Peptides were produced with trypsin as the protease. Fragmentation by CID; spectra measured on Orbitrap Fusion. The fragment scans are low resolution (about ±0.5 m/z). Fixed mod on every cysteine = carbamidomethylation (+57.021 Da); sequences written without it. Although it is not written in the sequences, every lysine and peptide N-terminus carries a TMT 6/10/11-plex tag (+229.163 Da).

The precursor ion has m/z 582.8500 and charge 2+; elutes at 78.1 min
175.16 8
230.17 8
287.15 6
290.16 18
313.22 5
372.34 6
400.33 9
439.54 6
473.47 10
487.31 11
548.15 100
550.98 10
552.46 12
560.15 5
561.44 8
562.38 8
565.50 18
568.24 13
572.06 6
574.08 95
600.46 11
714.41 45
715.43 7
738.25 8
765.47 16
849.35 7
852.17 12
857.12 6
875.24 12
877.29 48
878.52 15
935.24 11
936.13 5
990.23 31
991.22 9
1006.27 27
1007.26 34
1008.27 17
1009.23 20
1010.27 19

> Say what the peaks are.
175.16 y1 +R, 565.50 y4 +NYI, 765.47 y6 +SL, 878.52 y7 +L, 287.15 b1 +G, 400.33 b2 +L, 487.31 b3 +S, 600.46 b4 +L, 714.41 b5 +N, 372.34 a2, 574.08 precursor-H2O(2+), 715.43 b5 M+1

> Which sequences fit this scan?
GLSLNYIR
Conf.: firm

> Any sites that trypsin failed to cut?
No, none.

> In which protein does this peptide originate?
Solute carrier family 25 member 16 (SLC25A16, P16260), residues 303 to 310.

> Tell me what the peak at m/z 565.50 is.
For m/z 565.50, the assignment is y4: the last 4 residues (NYIR), charge 1+.